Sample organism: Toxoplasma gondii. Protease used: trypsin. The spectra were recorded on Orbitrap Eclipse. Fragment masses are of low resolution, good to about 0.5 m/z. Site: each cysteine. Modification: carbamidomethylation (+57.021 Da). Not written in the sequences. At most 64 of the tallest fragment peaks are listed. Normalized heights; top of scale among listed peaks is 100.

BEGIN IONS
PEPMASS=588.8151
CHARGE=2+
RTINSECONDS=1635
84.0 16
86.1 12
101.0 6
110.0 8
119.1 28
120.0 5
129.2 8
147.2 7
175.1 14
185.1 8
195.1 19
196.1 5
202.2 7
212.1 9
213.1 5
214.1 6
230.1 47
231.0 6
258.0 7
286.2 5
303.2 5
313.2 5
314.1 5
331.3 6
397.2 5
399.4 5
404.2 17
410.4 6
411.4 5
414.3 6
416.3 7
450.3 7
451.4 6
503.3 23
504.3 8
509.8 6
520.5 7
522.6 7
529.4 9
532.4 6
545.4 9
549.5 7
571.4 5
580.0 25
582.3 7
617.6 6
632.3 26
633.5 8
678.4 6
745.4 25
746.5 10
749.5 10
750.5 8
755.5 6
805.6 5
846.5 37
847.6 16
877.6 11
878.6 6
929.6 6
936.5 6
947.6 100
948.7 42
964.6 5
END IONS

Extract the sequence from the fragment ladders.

The precursor ion at m/z 588.8151 carries charge 2+, so its neutral mass is 1175.616 Da.

We read the y series from the C-terminus, starting from water plus a proton (19.018):
y1 175.1: +156.1 = R
y3 416.3: +241.2 = a gap, perhaps K/Q + L/I
y4 503.3: +87.0 = S
y5 632.3: +129.0 = E
y6 745.4: +113.1 = L/I
y7 846.5: +101.1 = T
y8 947.6: +101.1 = T
Whole peptide (MH+) minus the last y ion: 229.0 = a gap, perhaps D + N, or K/Q + T

b ions: N-terminus first, starting mass one proton (1.007):
b2 230.1: +229.1 = a gap, perhaps D + N, or K/Q + T
b3 331.3: +101.2 = T
b5 545.4: +214.1 = a gap, perhaps D + V, or L/I + T

These steps get as far as (229.1 Da)TTLES(241.2 Da)R, leaving the gaps open. L = Leu or Ile.

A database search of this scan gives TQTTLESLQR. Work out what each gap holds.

229.1: TQ, 229.106 by calculation
241.2: LQ, 241.143 by calculation
The peptide's calculated mass is 1175.615 Da.

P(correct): 99%
Annotation:
mz,ion
175.1,y1
416.3,y3
503.3,y4
632.3,y5
745.4,y6
846.5,y7
947.6,y8
230.1,b2
331.3,b3
545.4,b5
286.2,y2-NH3
929.6,y8-H2O
529.4,y9-H2O 2+
212.1,b2-H2O
313.2,b3-H2O
414.3,b4-H2O
202.2,a2
404.2,a4
580.0,p-H2O 2+
86.1,immonium L/I
504.3,y4 isotope
633.5,y5 isotope
746.5,y6 isotope
847.6,y7 isotope
948.7,y8 isotope